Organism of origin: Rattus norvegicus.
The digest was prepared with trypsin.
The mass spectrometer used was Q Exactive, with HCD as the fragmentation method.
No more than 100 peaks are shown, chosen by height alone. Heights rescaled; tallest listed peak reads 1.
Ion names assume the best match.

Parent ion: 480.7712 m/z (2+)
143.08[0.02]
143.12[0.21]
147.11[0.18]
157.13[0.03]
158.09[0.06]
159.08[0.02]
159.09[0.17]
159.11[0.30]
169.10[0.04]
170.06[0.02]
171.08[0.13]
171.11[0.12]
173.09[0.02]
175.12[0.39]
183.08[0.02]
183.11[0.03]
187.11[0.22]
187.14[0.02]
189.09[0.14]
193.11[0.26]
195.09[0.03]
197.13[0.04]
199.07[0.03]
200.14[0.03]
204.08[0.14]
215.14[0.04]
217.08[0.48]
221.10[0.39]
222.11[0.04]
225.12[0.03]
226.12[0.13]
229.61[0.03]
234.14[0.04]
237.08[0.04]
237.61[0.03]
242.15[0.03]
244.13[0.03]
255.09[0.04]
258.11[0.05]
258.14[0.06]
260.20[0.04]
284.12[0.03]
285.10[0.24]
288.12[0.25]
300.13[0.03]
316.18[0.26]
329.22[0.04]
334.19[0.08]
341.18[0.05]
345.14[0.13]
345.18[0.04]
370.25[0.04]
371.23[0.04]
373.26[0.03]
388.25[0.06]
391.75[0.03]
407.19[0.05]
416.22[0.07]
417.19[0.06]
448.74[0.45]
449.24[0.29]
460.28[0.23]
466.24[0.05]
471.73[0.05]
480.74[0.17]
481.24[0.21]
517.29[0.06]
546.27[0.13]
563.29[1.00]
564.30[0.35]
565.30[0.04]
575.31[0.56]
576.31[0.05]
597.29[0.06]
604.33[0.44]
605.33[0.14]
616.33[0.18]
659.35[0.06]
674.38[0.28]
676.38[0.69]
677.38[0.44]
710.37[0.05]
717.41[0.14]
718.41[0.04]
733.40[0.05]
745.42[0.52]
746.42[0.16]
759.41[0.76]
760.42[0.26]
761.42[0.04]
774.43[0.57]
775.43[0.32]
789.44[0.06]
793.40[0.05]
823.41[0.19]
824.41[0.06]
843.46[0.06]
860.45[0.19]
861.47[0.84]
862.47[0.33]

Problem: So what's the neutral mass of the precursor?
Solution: 959.528 Da, calculated as (m/z − 1.00728) × 2.

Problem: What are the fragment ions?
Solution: 861.47 y8 | 774.43 y7 | 604.33 y5 | 862.47 y8 M+1 | 775.43 y7 M+1 | 159.11 a2 | 187.11 b2 | 147.11 y1 | 605.33 y5 M+1 | 717.41 y6 | 226.12 b3-H2O | 345.14 SEQ internal | 258.14 SGL internal | 843.46 y8-H2O | 388.25 y3 | 517.29 y4 | 718.41 y6 M+1 | 169.10 b2-H2O | 371.23 y3-NH3 | 370.25 y3-H2O | 345.18 SGLS internal | 260.20 y2 | 244.13 b3

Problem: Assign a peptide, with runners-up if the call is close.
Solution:
1. VSGLSEQLK, very high

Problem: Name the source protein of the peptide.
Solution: A-kinase anchoring protein 9 (Akap9, A0A0G2K548), residues 934 to 942; the same sequence is also encoded elsewhere (other genes: 1).